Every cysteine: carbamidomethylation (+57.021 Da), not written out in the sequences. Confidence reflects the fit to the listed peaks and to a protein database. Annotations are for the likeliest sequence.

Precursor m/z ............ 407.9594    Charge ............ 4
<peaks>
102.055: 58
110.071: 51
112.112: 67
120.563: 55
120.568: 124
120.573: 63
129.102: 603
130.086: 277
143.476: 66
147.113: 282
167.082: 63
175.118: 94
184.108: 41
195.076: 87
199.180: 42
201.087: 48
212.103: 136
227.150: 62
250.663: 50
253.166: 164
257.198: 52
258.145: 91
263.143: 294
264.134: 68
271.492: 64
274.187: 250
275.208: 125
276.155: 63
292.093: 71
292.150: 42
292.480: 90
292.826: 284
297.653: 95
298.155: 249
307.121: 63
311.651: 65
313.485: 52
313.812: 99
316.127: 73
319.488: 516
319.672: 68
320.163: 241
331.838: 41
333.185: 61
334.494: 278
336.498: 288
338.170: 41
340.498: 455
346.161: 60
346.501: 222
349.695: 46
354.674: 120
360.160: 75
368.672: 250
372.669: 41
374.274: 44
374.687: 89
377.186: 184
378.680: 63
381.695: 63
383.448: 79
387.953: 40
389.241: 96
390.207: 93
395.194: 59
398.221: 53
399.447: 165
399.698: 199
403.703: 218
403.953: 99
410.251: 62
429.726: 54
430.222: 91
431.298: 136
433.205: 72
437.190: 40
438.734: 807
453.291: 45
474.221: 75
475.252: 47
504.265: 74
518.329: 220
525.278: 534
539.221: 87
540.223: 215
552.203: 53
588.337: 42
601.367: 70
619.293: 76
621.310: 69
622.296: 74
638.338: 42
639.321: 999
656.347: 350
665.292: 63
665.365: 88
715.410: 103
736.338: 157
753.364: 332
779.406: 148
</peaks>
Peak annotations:
639.32	b(5)
438.73	y(8)^2
129.10	y(1)-H2O
525.28	b(4)
753.36	b(6)
263.14	b(4)^2
292.83	y(8)^3
147.11	y(1)
130.09	y(1)-NH3
368.67	b(6)-NH3^2
320.16	b(5)^2
518.33	y(5)
403.70	p-NH3^4
377.19	b(6)^2
736.34	b(6)-NH3
779.41	y(7)
212.10	int NP
431.30	y(4)
275.21	y(2)
715.41	y(7)-CH4SO
403.95	p-NH3^4 13C
390.21	y(7)^2
430.22	y(8)-NH3^2
665.37	y(6)
474.22	b(8)-NH3^2
622.30	b(5)-NH3
601.37	y(6)-CH4SO
621.31	b(5)-H2O
112.11	a(1)
311.65	b(5)-NH3^2
381.70	y(7)-NH3^2
410.25	b(3)
333.19	y(6)^2
429.73	y(8)-H2O^2
257.20	y(2)-H2O
250.66	y(5)-H2O^2
374.27	y(3)
184.11	int NP-CO
Putative peptide: (+26.02)-IRNDNNPNM(+15.99)SGVKK, 60%
Observed mass: 1627.808 Da

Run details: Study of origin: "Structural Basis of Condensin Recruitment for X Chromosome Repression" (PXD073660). The sample analysed here came from Caenorhabditis elegans. Recorded for this sample: treatment: BS3 cross-linking; dose: 0.5 mM BS3; extract: in-gel trypsin digest of cross-linked bands. Cleaved with trypsin. Data acquired on Orbitrap Ascend.